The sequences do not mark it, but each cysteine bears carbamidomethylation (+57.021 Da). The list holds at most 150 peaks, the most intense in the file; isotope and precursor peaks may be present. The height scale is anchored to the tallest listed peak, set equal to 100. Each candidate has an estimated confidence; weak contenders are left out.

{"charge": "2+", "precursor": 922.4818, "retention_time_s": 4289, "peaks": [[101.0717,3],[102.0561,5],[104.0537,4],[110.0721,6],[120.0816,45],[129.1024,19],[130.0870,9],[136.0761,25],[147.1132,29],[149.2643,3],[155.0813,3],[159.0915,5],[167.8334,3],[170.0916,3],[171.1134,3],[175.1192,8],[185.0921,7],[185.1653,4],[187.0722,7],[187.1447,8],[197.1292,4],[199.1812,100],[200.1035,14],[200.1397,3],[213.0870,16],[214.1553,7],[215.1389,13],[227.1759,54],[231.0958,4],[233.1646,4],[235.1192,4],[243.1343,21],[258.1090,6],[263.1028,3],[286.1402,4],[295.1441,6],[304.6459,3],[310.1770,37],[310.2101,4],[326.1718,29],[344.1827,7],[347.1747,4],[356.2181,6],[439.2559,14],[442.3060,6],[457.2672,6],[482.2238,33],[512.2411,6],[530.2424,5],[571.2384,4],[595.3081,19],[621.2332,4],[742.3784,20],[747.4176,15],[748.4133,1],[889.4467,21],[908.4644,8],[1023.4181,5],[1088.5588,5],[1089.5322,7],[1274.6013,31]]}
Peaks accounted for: 101.0717 immonium Q, 102.0561 immonium E, 120.0816 immonium F, 129.1024 y1-H2O, 130.0870 y1-NH3, 136.0761 immonium Y, 147.1132 y1, 171.1134 LG internal, 187.0722 GE internal, 187.1447 TL-CO internal, 197.1292 TL-H2O internal, 199.1812 a2, 200.1035 AQ internal, 213.0870 ET-H2O internal, 215.1389 TL internal, 227.1759 b2, 231.0958 ET internal, 243.1343 IE internal, 258.1090 GEA internal, 286.1402 LGD internal, 295.1441 FF internal, 310.1770 y2, 326.1718 IET-H2O internal, 344.1827 IET internal, 347.1747 AQF internal, 356.2181 b3, 439.2559 b4-H2O, 457.2672 b4, 482.2238 y4, 595.3081 y5, 742.3784 y6, 889.4467 y7, 1274.6013 y11
Possible peptides:
- IIETLGEAQFFLGDYK 99%
Modified residues: none
Formula: C87H130N18O26
Explained intensity: 82%
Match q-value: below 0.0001

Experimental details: Sample details: material: cell pellet. Enzymatic digestion was performed using trypsin. The measurements were made on Q Exactive.